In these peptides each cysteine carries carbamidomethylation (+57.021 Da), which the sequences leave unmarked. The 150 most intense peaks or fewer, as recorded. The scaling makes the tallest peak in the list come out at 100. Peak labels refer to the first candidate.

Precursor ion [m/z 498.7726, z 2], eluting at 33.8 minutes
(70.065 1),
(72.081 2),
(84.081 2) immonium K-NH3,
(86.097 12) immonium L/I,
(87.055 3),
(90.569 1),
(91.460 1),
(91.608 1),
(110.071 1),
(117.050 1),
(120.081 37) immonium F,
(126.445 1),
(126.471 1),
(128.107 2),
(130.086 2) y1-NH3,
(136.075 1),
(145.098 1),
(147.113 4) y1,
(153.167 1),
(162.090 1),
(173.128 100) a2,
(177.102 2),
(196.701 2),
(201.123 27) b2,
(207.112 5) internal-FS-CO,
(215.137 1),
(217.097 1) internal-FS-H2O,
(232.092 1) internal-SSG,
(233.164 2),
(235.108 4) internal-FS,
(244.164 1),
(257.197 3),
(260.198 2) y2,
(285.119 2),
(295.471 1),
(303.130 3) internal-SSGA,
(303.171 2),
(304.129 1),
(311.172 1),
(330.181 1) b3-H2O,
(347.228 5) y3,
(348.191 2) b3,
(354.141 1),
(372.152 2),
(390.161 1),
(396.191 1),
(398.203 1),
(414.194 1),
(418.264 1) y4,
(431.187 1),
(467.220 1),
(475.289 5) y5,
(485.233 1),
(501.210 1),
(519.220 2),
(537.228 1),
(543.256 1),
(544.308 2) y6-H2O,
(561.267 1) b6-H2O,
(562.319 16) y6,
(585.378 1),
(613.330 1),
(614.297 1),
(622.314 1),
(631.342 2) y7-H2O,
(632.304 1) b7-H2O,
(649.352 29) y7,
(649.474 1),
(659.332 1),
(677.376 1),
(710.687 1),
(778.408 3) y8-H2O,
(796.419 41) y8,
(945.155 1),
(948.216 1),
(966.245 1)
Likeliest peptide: SLFSSGASIK
Estimated probability: 0.99
PTMs: none; Backbone bonds with an ion: 8 of 9; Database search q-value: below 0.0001; From protein: Vps41 beta-propeller domain-containing protein (SMACR_07507, A0A8S8ZB61); Location: 619-628; Measured neutral mass: 995.531 Da; Residues whose order the peaks leave open: S1-L2

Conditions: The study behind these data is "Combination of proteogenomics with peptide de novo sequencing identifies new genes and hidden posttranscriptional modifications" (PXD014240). Organism: Sordaria macrospora. Recorded for this sample: strain: R19027 (wild type); genotype: wild type; genome: PRJNA391581; material: mycelium; time: 7 days; medium: BMM liquid medium; method: trypsin digestion, pH 8. Protein digestion was performed with trypsin.